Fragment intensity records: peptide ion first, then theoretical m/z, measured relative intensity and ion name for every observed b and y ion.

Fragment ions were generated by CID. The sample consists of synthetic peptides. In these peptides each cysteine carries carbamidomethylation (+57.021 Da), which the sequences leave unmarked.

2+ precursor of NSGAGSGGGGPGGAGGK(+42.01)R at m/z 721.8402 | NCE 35
621.303 <100> [y16++]
969.486 <84> [y12+]
741.400 <79> [y8+]
1113.540 <67> [y14+]
459.267 <61> [y4+]
798.422 <51> [y9+]
912.465 <49> [y11+]
664.819 <45> [y17++]
855.443 <38> [y10+]
1056.518 <31> [y13+]
587.326 <28> [y6+]
557.273 <26> [y14++]
856.354 <22> [b12+]
530.305 <20> [y5+]
913.376 <20> [b13+]
799.333 <17> [b11+]
592.792 <14> [y15++]
984.413 <14> [b14+]
402.246 <13> [y3+]
702.280 <12> [b10+]
1268.561 <12> [b17+]
330.141 <11> [b4+]
259.104 <10> [b3+]
588.237 <9> [b8+]
645.259 <8> [b9+]
474.194 <6> [b6+]
528.763 <6> [y13++]
531.216 <6> [b7+]
644.347 <6> [y7+]
1184.577 <6> [y15+]
345.224 <5> [y2+]
485.247 <5> [y12++]
1041.434 <5> [b15+]
1241.598 <5> [y16+]
387.162 <4> [b5+]
1098.456 <2> [b16+]
399.714 <1> [y9++]

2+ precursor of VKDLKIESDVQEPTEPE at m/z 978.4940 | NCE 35
856.441 <100> [b15++]
1384.732 <61> [b12+]
1711.875 <31> [b15+]
572.256 <27> [y5+]
1127.631 <16> [b10+]
1255.689 <16> [b11+]
904.967 <14> [b16++]
826.503 <13> [b7+]
1028.562 <12> [b9+]
913.535 <9> [b8+]
697.461 <7> [b6+]
701.299 <6> [y6+]
829.357 <6> [y7+]
928.426 <6> [y8+]
584.377 <5> [b5+]
1613.791 <5> [y14+]
791.920 <4> [b14++]
1130.485 <4> [y10+]
692.870 <3> [b12++]
1582.832 <3> [b14+]
343.198 <2> [b3+]
456.282 <2> [b4+]
457.271 <2> [b8++]
807.399 <2> [y14++]
1259.527 <2> [y11+]
1372.611 <2> [y12+]
374.156 <1> [y3+]
741.396 <1> [b13++]
864.912 <1> [y15++]
1481.785 <1> [b13+]
1500.706 <1> [y13+]
1728.817 <1> [y15+]

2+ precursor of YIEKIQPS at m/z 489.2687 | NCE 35
701.383 <100> [y6+]
775.435 <72> [b6+]
203.103 <45> [y2+]
277.155 <32> [b2+]
436.747 <13> [b7++]
572.340 <9> [y5+]
647.376 <6> [b5+]
406.197 <5> [b3+]
331.161 <3> [y3+]
814.467 <3> [y7+]
407.737 <2> [y7++]
444.245 <2> [y4+]
534.292 <2> [b4+]
388.221 <1> [b6++]

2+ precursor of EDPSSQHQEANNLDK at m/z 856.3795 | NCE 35
734.345 <100> [y13++]
725.813 <12> [b13++]
1068.507 <9> [y9+]
803.389 <7> [y7+]
674.347 <5> [y6+]
642.302 <4> [y11++]
1038.412 <4> [b9+]
781.311 <3> [b7+]
931.448 <3> [y8+]
603.310 <2> [y5+]
783.327 <2> [b14++]
791.858 <2> [y14++]
909.370 <2> [b8+]
1223.492 <2> [b11+]
262.140 <1> [y2+]
644.252 <1> [b6+]
685.818 <1> [y12++]

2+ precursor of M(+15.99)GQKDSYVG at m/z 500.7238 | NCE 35
463.208 <100> [b8++]
826.340 <62> [b7+]
413.674 <25> [b7++]
175.108 <6> [y2+]
333.123 <2> [b3+]
663.277 <2> [b6+]
668.325 <2> [y6+]
461.218 <1> [b4+]
576.245 <1> [b5+]

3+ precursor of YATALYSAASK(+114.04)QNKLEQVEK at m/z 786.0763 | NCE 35
918.976 <100> [y15++]
1061.561 <100> [y18++]
837.444 <86> [y14++]
1011.037 <56> [y17++]
975.518 <35> [y16++]
758.410 <24> [y12++]
722.891 <23> [y11++]
1097.079 <12> [y19++]
520.277 <11> [b5+]
793.928 <10> [y13++]
679.375 <9> [y10++]
683.340 <9> [b6+]
503.282 <8> [y4+]
336.155 <7> [b3+]
742.362 <6> [b13++]
745.409 <6> [y6+]
632.325 <5> [y5+]
235.108 <4> [b2+]
770.372 <4> [b7+]
407.193 <3> [b4+]
558.306 <3> [y9++]
375.224 <2> [y3+]
494.277 <2> [y8++]
685.341 <2> [b12++]
806.410 <2> [b14++]
841.409 <2> [b8+]
912.446 <2> [b9+]
927.473 <2> [b16++]
1041.037 <2> [b18++]
1105.558 <2> [b19++]
276.155 <1> [y2+]
1241.616 <1> [b11+]

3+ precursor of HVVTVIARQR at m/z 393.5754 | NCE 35
471.796 <100> [y8++]
521.330 <55> [y9++]
237.135 <14> [b2+]
422.262 <7> [y7++]
175.119 <2> [y1+]
536.319 <1> [b5+]

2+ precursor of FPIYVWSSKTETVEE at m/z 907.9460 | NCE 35
1195.548 <100> [y10+]
620.344 <65> [b5+]
834.419 <58> [b14++]
1538.789 <54> [b13+]
806.424 <50> [b6+]
1009.468 <47> [y9+]
1294.616 <42> [y11+]
521.276 <39> [b4+]
835.404 <28> [y7+]
769.898 <26> [b13++]
1338.673 <25> [b11+]
893.456 <22> [b7+]
1439.721 <22> [b12+]
1570.764 <17> [y13+]
922.436 <16> [y8+]
1108.583 <16> [b9+]
1457.679 <16> [y12+]
1209.630 <14> [b10+]
720.364 <11> [b12++]
729.343 <11> [y12++]
707.309 <10> [y6+]
358.213 <9> [b3+]
785.885 <9> [y13++]
376.171 <6> [y3+]
505.238 <6> [y9++]
418.206 <4> [y7++]
605.319 <4> [b10++]
980.488 <4> [b8+]
277.103 <3> [y2+]
477.219 <3> [y4+]
1667.832 <3> [b14+]
606.262 <2> [y5+]
647.812 <1> [y11++]
669.840 <1> [b11++]

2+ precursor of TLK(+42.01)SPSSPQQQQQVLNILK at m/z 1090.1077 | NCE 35
854.473 <100> [y15++]
897.989 <89> [y16++]
1436.822 <83> [y12+]
983.042 <81> [y17++]
1707.939 <53> [y15+]
960.513 <35> [b17++]
600.408 <26> [y5+]
487.324 <22> [y4+]
1523.854 <20> [y13+]
1692.891 <20> [b15+]
743.393 <19> [b7+]
472.277 <18> [b4+]
1211.711 <18> [y10+]
955.594 <17> [y8+]
827.535 <16> [y7+]
1794.971 <16> [y16+]
1579.807 <15> [b14+]
1017.055 <13> [b18++]
968.505 <12> [b9+]
656.361 <11> [b6+]
699.476 <11> [y6+]
718.915 <10> [y12++]
1039.584 <9> [y18++]
385.245 <8> [b3+]
805.947 <8> [y14++]
1224.622 <8> [b11+]
1480.739 <8> [b13+]
373.281 <7> [y3+]
1806.934 <6> [b16+]
612.815 <5> [b11++]
740.873 <5> [b13++]
840.446 <5> [b8+]
762.431 <4> [y13++]
790.407 <4> [b14++]
1352.680 <4> [b12+]
1920.019 <4> [b17+]
484.756 <3> [b9++]
1096.563 <3> [b10+]
1339.769 <3> [y11+]
1610.886 <3> [y14+]
548.785 <2> [b10++]
569.329 <1> [b5+]
670.388 <1> [y11++]
903.971 <1> [b16++]
1083.652 <1> [y9+]

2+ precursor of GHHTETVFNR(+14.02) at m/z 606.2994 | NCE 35
509.259 <100> [y8++]
1017.511 <41> [y8+]
880.452 <34> [y7+]
779.405 <17> [y6+]
512.236 <15> [b9++]
195.088 <13> [b2+]
562.237 <13> [b5+]
650.362 <10> [y5+]
549.314 <9> [y4+]
577.789 <7> [y9++]
433.194 <6> [b4+]
450.246 <6> [y3+]
332.147 <5> [b3+]
1023.464 <5> [b9+]
762.353 <4> [b7+]
189.135 <3> [y1+]
663.284 <3> [b6+]
303.178 <2> [y2+]
390.206 <2> [y6++]
455.214 <2> [b8++]
325.685 <1> [y5++]
909.421 <1> [b8+]

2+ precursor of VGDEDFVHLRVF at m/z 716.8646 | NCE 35
584.791 <100> [b10++]
634.325 <76> [b11++]
671.399 <74> [y5+]
534.340 <40> [y4+]
1012.473 <34> [b9+]
421.256 <33> [y3+]
770.467 <30> [y6+]
899.389 <28> [b8+]
581.306 <27> [y9++]
667.330 <26> [y11++]
917.536 <25> [y7+]
638.820 <21> [y10++]
1032.562 <13> [y8+]
516.194 <11> [b5+]
663.262 <10> [b6+]
762.330 <9> [b7+]
516.785 <5> [y8++]
1168.575 <5> [b10+]
506.740 <4> [b9++]
401.167 <3> [b4+]
265.155 <2> [y2+]
272.124 <2> [b3+]
459.271 <2> [y7++]
1276.632 <2> [y10+]
1161.605 <1> [y9+]

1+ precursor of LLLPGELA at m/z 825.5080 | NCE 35
486.256 <100> [y5+]
736.460 <29> [b7+]
599.340 <27> [y6+]
623.376 <17> [b6+]
712.424 <2> [y7+]

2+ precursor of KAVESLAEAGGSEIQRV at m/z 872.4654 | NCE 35
845.448 <100> [y8+]
1116.564 <96> [y11+]
916.485 <94> [y9+]
1045.527 <76> [y10+]
1316.680 <39> [y13+]
828.446 <38> [b8+]
899.483 <34> [b9+]
1229.601 <33> [b13+]
788.426 <32> [y7+]
813.926 <28> [b16++]
699.404 <23> [b7+]
628.366 <20> [b6+]
1445.723 <20> [y14+]
515.330 <18> [y4+]
956.505 <15> [b10+]
731.405 <13> [y6+]
1342.685 <11> [b14+]
644.373 <10> [y5+]
1544.792 <10> [y15+]
402.246 <9> [y3+]
1615.829 <8> [y16+]
1013.526 <7> [b11+]
1100.558 <6> [b12+]
1470.743 <6> [b15+]
428.250 <5> [b4+]
671.846 <4> [b14++]
274.187 <3> [y2+]
299.208 <3> [b3+]
808.418 <3> [y16++]
772.899 <2> [y15++]
507.267 <1> [b11++]